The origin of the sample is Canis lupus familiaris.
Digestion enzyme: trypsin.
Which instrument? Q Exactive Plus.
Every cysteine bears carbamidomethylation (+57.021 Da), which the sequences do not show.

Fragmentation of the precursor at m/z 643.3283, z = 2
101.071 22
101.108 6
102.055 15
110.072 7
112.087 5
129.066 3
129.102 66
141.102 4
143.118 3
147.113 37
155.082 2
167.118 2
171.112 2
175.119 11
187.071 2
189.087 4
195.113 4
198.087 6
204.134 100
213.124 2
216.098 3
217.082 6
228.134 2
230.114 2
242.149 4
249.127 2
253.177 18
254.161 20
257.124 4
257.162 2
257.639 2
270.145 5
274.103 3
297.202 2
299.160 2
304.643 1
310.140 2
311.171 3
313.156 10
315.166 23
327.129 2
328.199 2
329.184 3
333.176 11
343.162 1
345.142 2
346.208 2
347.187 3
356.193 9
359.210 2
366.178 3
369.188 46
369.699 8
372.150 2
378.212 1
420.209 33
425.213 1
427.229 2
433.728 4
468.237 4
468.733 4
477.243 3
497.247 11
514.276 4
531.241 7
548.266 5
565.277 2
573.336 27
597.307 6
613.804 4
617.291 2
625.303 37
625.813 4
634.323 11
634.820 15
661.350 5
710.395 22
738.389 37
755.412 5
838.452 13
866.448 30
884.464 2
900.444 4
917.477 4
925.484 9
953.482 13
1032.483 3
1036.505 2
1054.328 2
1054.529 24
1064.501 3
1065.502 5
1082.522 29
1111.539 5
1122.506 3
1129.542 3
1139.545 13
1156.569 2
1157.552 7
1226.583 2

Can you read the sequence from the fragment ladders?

The precursor ion at m/z 643.3283 carries charge 2+, so its neutral mass is 1284.642 Da.

y-ion ladder, read starting at the C-terminus, from H2O plus a proton (19.018):
y1 147.113: +128.095 = K
y2 204.134: +57.021 = G
y3 333.176: +129.042 = E
y4 420.209: +87.033 = S
y5 548.266: +128.057 = Q
y6 661.350: +113.084 = L/I
y8 917.477: +256.127 = perhaps Q + Q
y10 1129.542: +212.065 = a mass that would fit D + P
From the last y ion to the intact peptide (MH+): 156.11 = R

b ladder, read from the N-terminal end, beginning with a proton (1.007):
b2 254.161: +253.154 = a mass that would fit P + R
b3 369.188: +115.027 = D
b4 497.247: +128.059 = Q
b5 625.303: +128.056 = Q
b6 738.389: +113.086 = L/I
b7 866.448: +128.059 = Q
b8 953.482: +87.034 = S
b9 1082.522: +129.040 = E
b10 1139.545: +57.023 = G
Last b ion to MH+ minus water: 128.09 = K

b 254.161 plus y 1129.542 differs from the neutral mass plus two protons by 97.05 = P

The match is the peptide RPDQQLQSEGK. Its calculated mass is 1284.642 Da. These steps cannot tell L from I.

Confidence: 99%
Ion assignments: 101.071 immonium Q; 101.108 immonium K; 102.055 immonium E; 112.087 immonium R-NH3; 129.102 y1-H2O; 147.113 y1; 187.071 int EG; 189.087 int SE-CO; 198.087 int QS-H2O; 204.134 y2; 216.098 int QS; 217.082 int SE; 242.149 int QL; 254.161 b2; 257.124 int QQ; 274.103 int SEG; 304.643 b5-NH3++; 311.171 int LQS-H2O; 313.156 b5++; 315.166 y3-H2O; 327.129 int QSE-H2O; 329.184 int LQS; 333.176 y3; 345.142 int QSE; 369.188 b3; 369.699 b6++; 372.150 int DQQ; 420.209 y4; 425.213 b7-NH3++; 433.728 b7++; 468.237 b8-H2O++; 468.733 b8-NH3++; 477.243 b8++; 497.247 b4; 531.241 y5-NH3; 548.266 y5; 565.277 y10++; 597.307 a5; 625.303 b5; 634.323 precursor-H2O++; 634.820 precursor-NH3++; 661.350 y6; 710.395 a6; 738.389 b6; 838.452 a7; 866.448 b7; 900.444 y8-NH3; 917.477 y8; 925.484 a8; 953.482 b8; 1054.529 a9; 1065.502 b9-NH3; 1082.522 b9; 1111.539 y10-H2O; 1129.542 y10; 1139.545 b10